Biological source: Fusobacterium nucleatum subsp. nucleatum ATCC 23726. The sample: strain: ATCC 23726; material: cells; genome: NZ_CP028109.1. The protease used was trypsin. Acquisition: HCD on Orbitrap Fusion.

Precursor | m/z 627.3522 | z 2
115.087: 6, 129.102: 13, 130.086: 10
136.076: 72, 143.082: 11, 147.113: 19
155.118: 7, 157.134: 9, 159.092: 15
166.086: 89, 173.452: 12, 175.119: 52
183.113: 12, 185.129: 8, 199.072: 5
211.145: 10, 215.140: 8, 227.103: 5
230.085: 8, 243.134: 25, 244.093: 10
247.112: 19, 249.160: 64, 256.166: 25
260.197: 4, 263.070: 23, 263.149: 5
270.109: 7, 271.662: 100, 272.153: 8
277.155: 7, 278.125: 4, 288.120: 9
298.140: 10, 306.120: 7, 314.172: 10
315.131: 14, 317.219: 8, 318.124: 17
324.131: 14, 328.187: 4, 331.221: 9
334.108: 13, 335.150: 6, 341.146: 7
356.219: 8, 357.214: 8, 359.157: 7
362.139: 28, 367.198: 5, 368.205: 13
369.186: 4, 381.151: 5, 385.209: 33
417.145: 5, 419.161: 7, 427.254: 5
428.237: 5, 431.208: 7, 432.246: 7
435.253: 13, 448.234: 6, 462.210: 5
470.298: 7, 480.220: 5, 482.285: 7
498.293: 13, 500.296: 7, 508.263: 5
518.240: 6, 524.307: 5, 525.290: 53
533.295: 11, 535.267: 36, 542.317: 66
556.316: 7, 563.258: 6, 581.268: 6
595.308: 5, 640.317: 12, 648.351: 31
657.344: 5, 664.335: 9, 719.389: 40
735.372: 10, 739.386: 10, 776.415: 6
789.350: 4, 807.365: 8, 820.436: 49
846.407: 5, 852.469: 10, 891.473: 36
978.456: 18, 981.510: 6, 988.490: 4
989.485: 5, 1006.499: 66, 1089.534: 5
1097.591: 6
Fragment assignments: 175.119: y1+ +R, 331.221: y2+ +R, 542.317: y4+ +PN, 657.344: y5+ +D, 435.253: y7++ +LV, 556.316: y9++ +LE, 143.082: b2+ +AA, 256.166: b3+ +L, 385.209: b4+ +E, 498.293: b5+ +L, 427.254: y3-H2O+, 428.237: y3-NH3+, 524.307: y4-H2O+, 525.290: y4-NH3+, 640.317: y5-NH3+, 739.386: y6-NH3+, 852.469: y7-NH3+, 981.510: y8-NH3+, 367.198: b4-H2O+, 115.087: a2+, 357.214: a4+, 470.298: a5+, 314.172: internal ALE, 328.187: internal LVD, 356.219: internal LEL, 368.205: internal PNR
What it could be: {"AALELVDPNRR": "firm"}
Modified residues: none
Elemental formula: C53H92N18O17
Precursor error: +0.8 ppm
Share of listed intensity explained: 26%
Backbone bonds with an ion: 8 of 10
From protein: Urocanate hydratase (hutU, D5RDU2)
Residues: 473-483
Protein's organism: Fusobacterium nucleatum
Order not fixed by the main ion series: P8-N9
Likely co-fragmented peptide: VM[+15.9949]DATAISLC[+57.0215]R (2+), giving 247.112: b2+, 335.150: y2+, 362.139: b3+, 448.234: y3+, 535.267: y4+, 648.351: y5+, 719.389: y6+, 820.436: y7+, 891.473: y8+, 1006.499: y9+